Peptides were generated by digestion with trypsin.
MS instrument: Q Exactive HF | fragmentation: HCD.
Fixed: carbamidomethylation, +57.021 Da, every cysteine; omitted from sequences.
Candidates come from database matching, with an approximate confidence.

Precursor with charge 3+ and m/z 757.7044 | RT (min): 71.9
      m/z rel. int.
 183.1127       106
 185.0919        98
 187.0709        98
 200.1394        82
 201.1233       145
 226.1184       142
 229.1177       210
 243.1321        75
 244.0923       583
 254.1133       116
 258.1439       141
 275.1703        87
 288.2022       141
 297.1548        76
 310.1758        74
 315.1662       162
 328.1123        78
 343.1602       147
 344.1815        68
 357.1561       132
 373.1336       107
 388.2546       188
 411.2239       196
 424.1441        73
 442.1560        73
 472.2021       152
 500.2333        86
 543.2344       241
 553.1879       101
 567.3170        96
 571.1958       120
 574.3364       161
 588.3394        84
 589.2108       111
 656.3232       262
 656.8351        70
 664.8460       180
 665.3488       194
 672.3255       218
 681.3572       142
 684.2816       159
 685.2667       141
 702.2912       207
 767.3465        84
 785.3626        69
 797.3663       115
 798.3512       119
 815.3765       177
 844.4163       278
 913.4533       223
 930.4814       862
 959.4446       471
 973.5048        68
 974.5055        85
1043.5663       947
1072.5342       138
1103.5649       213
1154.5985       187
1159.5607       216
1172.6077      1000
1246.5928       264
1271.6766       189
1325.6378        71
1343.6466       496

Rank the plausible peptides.
ENDTELIIPSSIDYNGVTYK
Confidence: very strong, 99%

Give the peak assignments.
ion	m/z
y(2)	310.1758
y(3)	411.2239
y(5)	567.3170
y(6)	681.3572
y(7)	844.4163
y(8)	959.4446
y(9)	1072.5342
y(10)	1159.5607
y(11)	1246.5928
y(12)	1343.6466
y(12)^2	672.3255
b(2)	244.0923
b(5)	589.2108
b(6)	702.2912
b(7)	815.3765
y(12)-18	1325.6378
b(4)-18	442.1560
b(5)-18	571.1958
b(6)-18	684.2816
b(6)-17	685.2667
b(7)-18	797.3663
b(7)-17	798.3512
int GVT	258.1439
int TEL	344.1815
int PSSID	500.2333

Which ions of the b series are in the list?
b2, b5, b6 and b7.

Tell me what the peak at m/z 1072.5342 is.
m/z 1072.5342 is due to y(9), that is, the last 9 residues (IDYNGVTYK), charge 1+.

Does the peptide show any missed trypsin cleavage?
It has none.

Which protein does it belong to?
Cell surface protein (PBR_2644, D8DX21), residues 70 to 89.